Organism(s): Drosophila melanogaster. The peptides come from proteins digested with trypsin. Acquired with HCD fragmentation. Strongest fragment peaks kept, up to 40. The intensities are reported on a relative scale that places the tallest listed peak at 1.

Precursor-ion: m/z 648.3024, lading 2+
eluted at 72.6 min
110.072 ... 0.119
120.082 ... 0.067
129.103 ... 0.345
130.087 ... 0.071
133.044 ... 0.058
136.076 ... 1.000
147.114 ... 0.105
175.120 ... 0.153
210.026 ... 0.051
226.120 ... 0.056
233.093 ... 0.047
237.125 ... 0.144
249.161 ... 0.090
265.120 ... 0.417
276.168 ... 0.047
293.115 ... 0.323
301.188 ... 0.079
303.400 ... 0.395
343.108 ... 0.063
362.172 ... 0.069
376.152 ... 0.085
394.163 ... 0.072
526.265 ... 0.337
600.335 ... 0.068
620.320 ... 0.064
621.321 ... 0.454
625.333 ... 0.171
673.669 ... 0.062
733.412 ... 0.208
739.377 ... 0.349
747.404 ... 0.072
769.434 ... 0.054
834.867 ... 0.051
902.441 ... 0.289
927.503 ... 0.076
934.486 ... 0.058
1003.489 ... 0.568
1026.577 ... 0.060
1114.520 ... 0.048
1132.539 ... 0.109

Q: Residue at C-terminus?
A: It is arginine (R).

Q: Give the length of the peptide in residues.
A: 10 residues long.

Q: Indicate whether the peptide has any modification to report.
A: Modifications to report: none.

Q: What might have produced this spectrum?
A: YETYNVSYTR, 0.99

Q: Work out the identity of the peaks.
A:
136.076 → immonium Y
175.120 → y1+
265.120 → a2+
276.168 → y2+
293.115 → b2+
376.152 → b3-H2O+
394.163 → b3+
526.265 → y4+
625.333 → y5+
739.377 → y6+
902.441 → y7+
1003.489 → y8+
1114.520 → y9-H2O+
1132.539 → y9+

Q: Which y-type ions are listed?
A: y1, y2, y4, y5, y6, y7, y8 and y9.